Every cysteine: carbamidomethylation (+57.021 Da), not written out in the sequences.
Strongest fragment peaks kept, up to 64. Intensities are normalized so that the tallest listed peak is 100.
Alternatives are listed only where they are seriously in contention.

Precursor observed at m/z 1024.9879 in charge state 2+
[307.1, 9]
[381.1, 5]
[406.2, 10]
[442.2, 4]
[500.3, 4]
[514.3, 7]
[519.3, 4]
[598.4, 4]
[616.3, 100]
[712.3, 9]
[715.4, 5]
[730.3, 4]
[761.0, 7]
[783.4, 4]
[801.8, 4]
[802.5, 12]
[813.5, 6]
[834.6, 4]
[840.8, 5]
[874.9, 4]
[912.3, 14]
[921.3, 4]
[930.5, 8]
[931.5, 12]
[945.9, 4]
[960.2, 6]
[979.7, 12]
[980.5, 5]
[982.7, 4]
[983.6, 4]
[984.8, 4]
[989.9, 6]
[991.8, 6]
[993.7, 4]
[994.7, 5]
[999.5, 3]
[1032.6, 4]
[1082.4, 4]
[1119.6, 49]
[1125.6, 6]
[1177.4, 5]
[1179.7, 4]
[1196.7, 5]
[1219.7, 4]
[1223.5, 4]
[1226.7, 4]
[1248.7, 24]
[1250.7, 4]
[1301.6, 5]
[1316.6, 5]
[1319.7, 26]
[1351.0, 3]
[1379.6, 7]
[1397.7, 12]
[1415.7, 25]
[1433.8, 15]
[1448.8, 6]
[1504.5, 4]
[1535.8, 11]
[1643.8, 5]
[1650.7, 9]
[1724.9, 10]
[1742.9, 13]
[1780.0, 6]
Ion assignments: 307.1 y2 +CK | 406.2 y3 +V | 519.3 y4 +L | 616.3 y5 +P | 715.4 y6 +V | 802.5 y7 +S | 931.5 y8 +E | 1032.6 y9 +T | 1119.6 y10 +S | 1248.7 y11 +E | 1319.7 y12 +A | 1448.8 y13 +E | 1535.8 y14 +S | 1650.7 y15 +D | 514.3 b4 | 730.3 b6 +SE | 930.5 b8 +AE | 1433.8 b13 | 1643.8 b15 +PL | 1742.9 b16 +V | 598.4 y5-H2O | 1301.6 y12-H2O | 381.1 b3-H2O | 712.3 b6-H2O | 783.4 b7-H2O | 912.3 b8-H2O | 999.5 b9-H2O | 1316.6 b12-H2O | 1415.7 b13-H2O | 1724.9 b16-H2O
Rank 1: [Formyl]-LKEDSEAESTESVPLVCK (55%); alternatively LK[Formyl]EDSEAESTESVPLVCK (30%)
Neutral mass: 2047.961 Da

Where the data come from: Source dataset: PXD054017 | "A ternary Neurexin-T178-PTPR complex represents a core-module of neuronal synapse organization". Species in the dataset: Mus musculus and Rattus norvegicus. Proteins were cut into peptides with trypsin. Fragment tolerance: 0.5 m/z.